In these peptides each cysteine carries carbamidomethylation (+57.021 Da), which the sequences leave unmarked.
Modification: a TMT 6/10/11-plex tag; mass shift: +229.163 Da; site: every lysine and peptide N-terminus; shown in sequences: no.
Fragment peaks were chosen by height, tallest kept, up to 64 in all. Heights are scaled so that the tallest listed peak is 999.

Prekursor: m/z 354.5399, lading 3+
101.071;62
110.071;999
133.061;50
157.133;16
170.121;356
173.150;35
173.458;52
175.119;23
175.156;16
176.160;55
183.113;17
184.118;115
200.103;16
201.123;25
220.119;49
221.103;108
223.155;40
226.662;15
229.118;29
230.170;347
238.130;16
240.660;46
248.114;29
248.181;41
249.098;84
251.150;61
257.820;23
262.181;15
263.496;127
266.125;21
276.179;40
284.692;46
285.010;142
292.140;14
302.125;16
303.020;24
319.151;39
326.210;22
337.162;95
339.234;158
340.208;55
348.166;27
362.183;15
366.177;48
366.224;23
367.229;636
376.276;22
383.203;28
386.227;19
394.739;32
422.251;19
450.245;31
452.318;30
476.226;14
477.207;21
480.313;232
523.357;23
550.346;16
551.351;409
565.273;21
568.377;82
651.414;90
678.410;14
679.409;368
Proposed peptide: HLAQHLN (confidence 70%) or other (confidence 30%)
Assignments: 110.071 = imm. H, 367.229 = b1, 551.351 = b3, 679.409 = b4, 230.170 = cleaved tag, 480.313 = b2, 339.234 = a1, 184.118 = b1++, 337.162 = int. AQH, 651.414 = a4, 101.071 = imm. Q, 251.150 = int. HL, 340.208 = b4++, 133.061 = y1, 366.177 = y3-NH3, 240.660 = b2++, 276.179 = b3++, 223.155 = int. HL-CO, 450.245 = int. LAQH, 452.318 = a2, 229.118 = y2-NH3, 383.203 = y3, 523.357 = a3, 266.125 = int. QH, 565.273 = y5-NH3, 238.130 = int. QH-CO, 200.103 = int. AQ

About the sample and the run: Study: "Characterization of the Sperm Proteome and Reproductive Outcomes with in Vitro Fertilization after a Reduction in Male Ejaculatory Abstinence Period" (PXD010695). The sample was prepared from Homo sapiens. The study asks why semen from a short ejaculatory abstinence gives better sperm quality and IVF outcomes. Normal men gave a semen sample after 3–7 days of abstinence and a second one after 1–3 hours, and sperm proteomes and protein lysine modifications were compared between the two abstinence periods. Sample conditions: material: sperm from semen; clinical group: normal. The enzyme used for digestion was trypsin. Recorded with HCD fragmentation (instrument: Orbitrap Fusion).